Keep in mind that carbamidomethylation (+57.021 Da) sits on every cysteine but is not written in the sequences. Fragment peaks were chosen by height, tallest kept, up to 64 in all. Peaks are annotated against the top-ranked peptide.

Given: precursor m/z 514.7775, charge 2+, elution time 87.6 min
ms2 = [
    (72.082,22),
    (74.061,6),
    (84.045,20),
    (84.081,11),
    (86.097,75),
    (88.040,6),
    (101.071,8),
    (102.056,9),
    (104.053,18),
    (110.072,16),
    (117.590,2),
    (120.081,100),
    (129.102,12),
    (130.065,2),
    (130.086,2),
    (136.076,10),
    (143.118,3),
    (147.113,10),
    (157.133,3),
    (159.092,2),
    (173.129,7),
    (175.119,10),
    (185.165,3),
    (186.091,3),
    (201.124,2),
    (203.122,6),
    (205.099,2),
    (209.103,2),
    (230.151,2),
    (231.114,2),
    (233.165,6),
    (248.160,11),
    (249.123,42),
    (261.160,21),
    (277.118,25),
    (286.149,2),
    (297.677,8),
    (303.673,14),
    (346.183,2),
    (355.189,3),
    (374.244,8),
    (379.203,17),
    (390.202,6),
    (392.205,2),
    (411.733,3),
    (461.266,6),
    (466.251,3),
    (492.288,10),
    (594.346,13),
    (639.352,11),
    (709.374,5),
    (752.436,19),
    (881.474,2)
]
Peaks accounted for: 74.06 imm T, 84.05 imm E-H2O, 84.08 imm K-NH3, 86.10 imm L/I, 102.06 imm E, 104.05 imm M, 120.08 imm F, 129.10 y(1)-H2O, 130.09 y(1)-NH3, 147.11 y(1), 230.15 y(2)-H2O, 233.17 int. LF-CO, 248.16 y(2), 249.12 a(2), 261.16 int. LF, 277.12 b(2), 374.24 int. LFI, 379.20 y(3), 390.20 b(3), 492.29 y(4), 639.35 y(5), 752.44 y(6), 881.47 y(7)
Best hit: FELFIMTK
Probability correct: 99%
Runners-up: none
Theoretical neutral mass: 1027.5412 Da
Mass error: -0.8 ppm
Share of listed intensity explained: 72%
Backbone bonds with an ion: 7 of 7
Protein match: Lysine--tRNA ligase (lysS, Q8DUW8)
Protein's organism: Streptococcus mutans
Measured neutral mass: 1027.540 Da

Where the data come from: Organism of origin: Streptococcus mutans serotype C. Sample details: material: cytoplasmic membrane; medium: Terleckyj defined medium; genotype: wild type. Digestion: trypsin. Instrument for these spectra: Q Exactive HF.